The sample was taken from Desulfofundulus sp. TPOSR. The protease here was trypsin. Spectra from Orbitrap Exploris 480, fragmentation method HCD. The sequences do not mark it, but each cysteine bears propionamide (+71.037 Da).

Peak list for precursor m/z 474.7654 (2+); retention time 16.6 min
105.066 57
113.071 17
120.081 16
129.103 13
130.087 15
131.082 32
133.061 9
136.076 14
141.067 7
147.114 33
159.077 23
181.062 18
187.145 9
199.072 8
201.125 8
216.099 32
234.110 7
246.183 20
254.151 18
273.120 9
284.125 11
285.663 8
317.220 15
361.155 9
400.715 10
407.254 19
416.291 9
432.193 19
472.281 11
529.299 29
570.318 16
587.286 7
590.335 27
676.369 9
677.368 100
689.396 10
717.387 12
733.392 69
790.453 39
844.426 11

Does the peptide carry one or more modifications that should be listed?
No, there is none to report.

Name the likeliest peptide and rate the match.
1) GTLSCVAVK: 99%

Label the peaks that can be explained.
y(1) (147.11), y(2) (246.18), y(3) (317.22), y(4) (416.29), y(5) (590.34), y(6) (677.37), y(7) (790.45), b(2) (159.08), y(1)-H2O (129.10), y(1)-NH3 (130.09), b(2)-H2O (141.07), b(3)-H2O (254.15), a(2) (131.08), LS internal (201.13), SCV internal (361.16), SCVA internal (432.19)
Probable co-eluting peptide: SQGFGPEVK (2+), giving b(2) (216.10), b(3) (273.12), y(4) (472.28), y(5) (529.30), y(6) (676.37), y(7) (733.39)